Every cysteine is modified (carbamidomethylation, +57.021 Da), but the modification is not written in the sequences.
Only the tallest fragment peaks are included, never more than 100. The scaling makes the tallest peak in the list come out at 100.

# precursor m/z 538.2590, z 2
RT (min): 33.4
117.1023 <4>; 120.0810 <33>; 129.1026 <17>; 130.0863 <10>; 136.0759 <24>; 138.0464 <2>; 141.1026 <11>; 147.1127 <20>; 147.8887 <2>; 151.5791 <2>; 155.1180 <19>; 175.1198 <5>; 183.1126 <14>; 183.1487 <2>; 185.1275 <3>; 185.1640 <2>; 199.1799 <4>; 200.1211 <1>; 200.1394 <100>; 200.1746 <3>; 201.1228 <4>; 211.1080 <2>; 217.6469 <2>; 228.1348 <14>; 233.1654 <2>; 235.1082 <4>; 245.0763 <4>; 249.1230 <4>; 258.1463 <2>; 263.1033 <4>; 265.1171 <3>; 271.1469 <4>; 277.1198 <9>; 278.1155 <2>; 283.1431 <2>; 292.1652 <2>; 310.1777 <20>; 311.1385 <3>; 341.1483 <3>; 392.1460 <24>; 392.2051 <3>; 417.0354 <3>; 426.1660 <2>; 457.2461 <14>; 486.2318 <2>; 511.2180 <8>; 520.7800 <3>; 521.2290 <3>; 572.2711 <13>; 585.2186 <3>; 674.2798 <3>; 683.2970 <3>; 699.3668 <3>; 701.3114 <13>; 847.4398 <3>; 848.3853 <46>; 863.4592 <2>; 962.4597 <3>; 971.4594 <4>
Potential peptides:
  NIFEDFYK (almost certain)
Mods: none
Share of listed intensity explained: 74%
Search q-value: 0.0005
Observed mass: 1074.503 Da
Explained peaks:
147.1127 y1+
310.1777 y2+
457.2461 y3+
572.2711 y4+
701.3114 y5+
848.3853 y6+
228.1348 b2+
129.1026 y1-H2O+
130.0863 y1-NH3+
292.1652 y2-H2O+
683.2970 y5-H2O+
211.1080 b2-NH3+
486.2318 b4-H2O+
200.1394 a2+
235.1082 DF-CO internal
245.0763 ED internal
249.1230 FE-CO internal
263.1033 DF internal
277.1198 FE internal
283.1431 FY-CO internal
311.1385 FY internal
392.1460 FED internal
426.1660 DFY internal
120.0810 imm(F)
136.0759 imm(Y)

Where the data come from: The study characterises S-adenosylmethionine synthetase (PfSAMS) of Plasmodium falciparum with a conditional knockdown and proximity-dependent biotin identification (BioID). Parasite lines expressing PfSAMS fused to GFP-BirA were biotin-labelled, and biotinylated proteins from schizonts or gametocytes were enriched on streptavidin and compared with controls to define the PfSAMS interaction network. Recorded for this sample: organism: Plasmodium falciparum; strain: NF54; extract: streptavidin pull-down of biotinylated proteins; method: nanoLC-MS/MS Orbitrap Exploris 480 DDA positive mode. Enzyme: trypsin. MS/MS fragmentation: HCD.